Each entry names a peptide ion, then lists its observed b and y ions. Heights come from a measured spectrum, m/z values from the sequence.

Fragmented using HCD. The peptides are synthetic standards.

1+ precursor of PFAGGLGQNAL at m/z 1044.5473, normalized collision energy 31
	245.128 : 60 b2
	316.166 : 59 b3
	317.182 : 14 y3
	373.187 : 21 b4
	430.208 : 94 b5
	543.293 : 93 b6
	600.314 : 36 b7
	728.373 : 100 b8
	729.389 : 32 y8
	800.426 : 18 y9
	842.416 : 65 b9
	913.453 : 67 b10
	947.495 : 12 y10

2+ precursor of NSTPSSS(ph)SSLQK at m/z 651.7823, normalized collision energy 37
	147.113 : 90 y1
	202.082 : 100 b2
	275.171 : 34 y2
	303.130 : 26 b3
	388.255 : 27 y3
	475.287 : 27 y4
	500.721 : 100 y9++
	551.245 : 31 y10++
	1000.435 : 66 y9

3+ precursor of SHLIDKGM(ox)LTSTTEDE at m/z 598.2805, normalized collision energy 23
	148.060 : 92 y1
	225.098 : 15 b2
	263.087 : 100 y2
	338.182 : 8 b3
	451.266 : 8 b4
	556.792 : 8 b10++
	650.832 : 15 b12++
	701.356 : 23 b13++
	765.877 : 38 b14++
	823.391 : 69 b15++

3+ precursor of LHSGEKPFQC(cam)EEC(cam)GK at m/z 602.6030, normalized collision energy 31
	147.113 : 4 y1
	204.134 : 7 y2
	251.150 : 67 b2
	338.182 : 6 b3
	364.165 : 10 y3
	448.735 : 2 b8++
	455.673 : 1 y7++
	493.208 : 5 y4
	524.246 : 2 b5
	577.734 : 10 y9++
	622.250 : 5 y5
	641.781 : 11 y10++
	652.341 : 2 b6
	706.303 : 1 y11++
	734.813 : 14 y12++
	778.329 : 100 y13++
	782.281 : 13 y6
	846.859 : 3 y14++
	910.339 : 6 y7
	1057.408 : 4 y8
	1154.460 : 36 y9

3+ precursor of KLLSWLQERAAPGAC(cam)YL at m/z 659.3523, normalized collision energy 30
	132.102 : 28 y1
	242.186 : 3 b2
	295.165 : 53 y2
	355.270 : 6 b3
	442.302 : 3 b4
	455.196 : 7 y3
	577.838 : 3 b9++
	613.356 : 6 b10++
	628.382 : 6 b5
	648.875 : 49 b11++
	680.307 : 11 y6
	697.401 : 4 b12++
	725.912 : 37 b13++
	741.466 : 4 b6
	761.430 : 84 b14++
	841.446 : 100 b15++
	869.524 : 2 b7
	922.977 : 18 b16++
	1225.705 : 1 b10
	1296.742 : 9 b11

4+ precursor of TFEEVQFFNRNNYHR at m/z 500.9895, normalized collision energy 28
	175.119 : 6 y1
	249.123 : 23 b2
	312.178 : 2 y2
	374.185 : 2 y8+++
	378.166 : 5 b3
	423.207 : 4 y9+++
	430.218 : 3 y6++
	465.894 : 3 y10+++
	475.241 : 2 y3
	487.239 : 25 y7++
	498.916 : 3 y11+++
	507.209 : 13 b4
	560.773 : 58 y8++
	584.945 : 3 y13+++
	589.284 : 2 y4
	606.277 : 5 b5
	634.308 : 100 y9++
	698.337 : 48 y10++
	703.327 : 2 y5
	734.336 : 1 b6
	747.871 : 22 y11++
	812.392 : 11 y12++
	876.914 : 3 y13++

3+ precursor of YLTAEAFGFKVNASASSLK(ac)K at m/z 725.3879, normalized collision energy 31
	147.113 : 23 y1
	277.155 : 56 b2
	317.218 : 57 y2
	378.202 : 20 b3
	430.302 : 7 y3
	517.334 : 21 y4
	587.843 : 7 y11++
	604.366 : 11 y5
	675.404 : 10 y6
	689.888 : 10 y13++
	762.436 : 21 y7
	763.422 : 39 y14++
	798.941 : 29 y15++
	833.473 : 11 y8
	863.462 : 27 y16++
	898.981 : 30 y17++
	947.516 : 50 y9
	949.505 : 100 y18++
	1006.047 : 11 y19++
	1046.584 : 37 y10
	1174.679 : 19 y11
	1378.769 : 10 y13

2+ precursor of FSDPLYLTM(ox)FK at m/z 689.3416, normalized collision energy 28
	147.113 : 2 y1
	235.108 : 20 b2
	294.181 : 5 y2
	350.135 : 28 b3
	441.217 : 10 y3
	447.187 : 8 b4
	466.252 : 2 y7++
	514.778 : 90 y8++
	542.264 : 37 y4
	560.271 : 12 b5
	572.291 : 17 y9++
	655.348 : 52 y5
	723.335 : 10 b6
	818.412 : 86 y6
	836.419 : 5 b7
	931.496 : 23 y7
	937.467 : 2 b8
	1028.548 : 100 y8
	1143.575 : 31 y9
	1230.608 : 19 y10

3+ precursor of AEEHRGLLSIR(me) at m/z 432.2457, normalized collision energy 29
	189.135 : 12 y1
	201.087 : 19 b2
	302.219 : 4 y2
	312.148 : 3 b5++
	340.659 : 3 b6++
	389.251 : 23 y3
	397.201 : 8 b7++
	414.774 : 15 y7++
	453.743 : 1 b8++
	483.304 : 64 y8++
	502.335 : 17 y4
	547.825 : 100 y9++
	612.346 : 58 y10++
	615.419 : 2 y5
	672.440 : 6 y6
	680.311 : 1 b6
	793.395 : 3 b7

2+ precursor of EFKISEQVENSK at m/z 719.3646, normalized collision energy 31
	147.113 : 7 y1
	234.145 : 13 y2
	277.118 : 5 b2
	348.188 : 23 y3
	405.213 : 11 b3
	477.230 : 22 y4
	518.297 : 27 b4
	576.299 : 15 y5
	581.309 : 46 y10++
	605.329 : 4 b5
	654.843 : 15 y11++
	704.357 : 13 y6
	734.372 : 3 b6
	833.400 : 14 y7
	862.430 : 3 b7
	920.432 : 100 y8
	961.499 : 3 b8
	1033.516 : 56 y9
	1090.542 : 2 b9
	1161.611 : 10 y10
	1204.584 : 1 b10
	1291.616 : 1 b11

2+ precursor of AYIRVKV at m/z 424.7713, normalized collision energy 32
	118.086 : 13 y1
	235.108 : 18 b2
	246.181 : 8 y2
	307.721 : 1 y5++
	345.250 : 2 y3
	366.232 : 1 b6++
	389.253 : 17 y6++
	501.351 : 20 y4
	504.293 : 16 b4
	603.361 : 11 b5
	614.435 : 100 y5
	731.456 : 23 b6
	777.498 : 28 y6

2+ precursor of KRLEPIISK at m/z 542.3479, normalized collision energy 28
	147.113 : 31 y1
	234.145 : 89 y2
	285.203 : 4 b2
	312.695 : 3 b5++
	347.229 : 23 y3
	369.237 : 23 b6++
	425.779 : 16 b7++
	469.295 : 14 b8++
	478.300 : 7 y8++
	527.330 : 26 b4
	557.366 : 15 y5
	624.383 : 3 b5
	737.467 : 56 b6
	799.492 : 4 y7
	850.551 : 100 b7
	937.583 : 27 b8
	955.594 : 10 y8

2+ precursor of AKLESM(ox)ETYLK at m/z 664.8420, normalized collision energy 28
	147.113 : 23 y1
	200.139 : 66 b2
	260.197 : 13 y2
	313.223 : 20 b3
	423.260 : 8 y3
	442.266 : 14 b4
	524.308 : 10 y4
	529.298 : 2 b5
	565.276 : 2 y9++
	629.323 : 31 y10++
	653.350 : 4 y5
	676.333 : 2 b6
	800.386 : 7 y6
	805.376 : 5 b7
	887.418 : 41 y7
	906.424 : 7 b8
	1016.461 : 55 y8
	1069.487 : 15 b9
	1129.545 : 100 y9
	1182.571 : 15 b10